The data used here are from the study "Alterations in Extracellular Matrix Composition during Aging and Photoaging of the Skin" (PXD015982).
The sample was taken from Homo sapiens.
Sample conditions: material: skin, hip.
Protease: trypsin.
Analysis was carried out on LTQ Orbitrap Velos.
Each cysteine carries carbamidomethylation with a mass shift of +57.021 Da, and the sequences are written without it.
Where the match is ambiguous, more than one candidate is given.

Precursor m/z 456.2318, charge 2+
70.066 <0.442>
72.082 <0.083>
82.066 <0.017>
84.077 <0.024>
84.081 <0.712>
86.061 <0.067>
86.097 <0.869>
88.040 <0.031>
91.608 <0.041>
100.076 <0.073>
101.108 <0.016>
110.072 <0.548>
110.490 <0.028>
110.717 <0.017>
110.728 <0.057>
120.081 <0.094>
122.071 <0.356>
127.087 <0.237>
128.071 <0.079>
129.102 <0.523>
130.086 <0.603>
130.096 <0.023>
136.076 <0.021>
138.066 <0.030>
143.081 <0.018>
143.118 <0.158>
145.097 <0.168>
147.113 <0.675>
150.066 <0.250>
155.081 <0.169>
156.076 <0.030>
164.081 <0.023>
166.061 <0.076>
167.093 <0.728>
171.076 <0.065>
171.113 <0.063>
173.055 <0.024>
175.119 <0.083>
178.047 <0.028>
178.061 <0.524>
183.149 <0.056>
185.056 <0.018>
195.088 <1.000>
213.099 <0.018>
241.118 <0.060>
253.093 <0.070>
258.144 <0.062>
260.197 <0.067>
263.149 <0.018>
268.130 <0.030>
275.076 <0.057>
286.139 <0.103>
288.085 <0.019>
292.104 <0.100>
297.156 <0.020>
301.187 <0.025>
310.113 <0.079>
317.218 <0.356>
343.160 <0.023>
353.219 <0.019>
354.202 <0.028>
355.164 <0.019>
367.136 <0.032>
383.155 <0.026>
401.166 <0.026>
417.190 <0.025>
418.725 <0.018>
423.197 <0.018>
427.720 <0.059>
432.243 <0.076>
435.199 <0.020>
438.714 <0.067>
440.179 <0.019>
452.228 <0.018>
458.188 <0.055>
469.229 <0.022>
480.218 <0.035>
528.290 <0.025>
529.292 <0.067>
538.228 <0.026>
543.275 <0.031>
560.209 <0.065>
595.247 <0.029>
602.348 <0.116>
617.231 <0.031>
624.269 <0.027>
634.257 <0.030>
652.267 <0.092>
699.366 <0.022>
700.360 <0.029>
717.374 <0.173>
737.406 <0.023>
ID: GHN(deam)GLDGLK - 99%
Mods: deamidation on N3 | Formula: C38H62N12O14 | Error: -2.0 ppm | Intensity explained: 65% | Bond coverage: 8 of 8 | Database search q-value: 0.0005 | Taxon: Homo sapiens | Measured neutral mass: 910.449 Da
Fragment assignments:
Imm-K-NH3 84.081
Imm-L/I 86.097
Imm-D 88.040
Imm-K 101.108
Imm-H 110.072
y(1)-H2O 129.102
y(1)-NH3 130.086
internal GL-CO 143.118
y(1) 147.113
a(2) 167.093
internal GL 171.113
internal N(deam)G 173.055
b(2) 195.088
internal HN(deam) 253.093
y(2) 260.197
internal N(deam)GL 286.139
b(3)-H2O 292.104
b(3) 310.113
y(3) 317.218
internal GLDG 343.160
b(4) 367.136
internal N(deam)GLD 401.166
internal HN(deam)GL 423.197
y(8)(2+) 427.720
y(4) 432.243
a(5) 452.228
b(5) 480.218
b(6) 595.247
y(6) 602.348
a(7) 624.269
b(7)-H2O 634.257
b(7) 652.267
y(7)-H2O 699.366
y(7) 717.374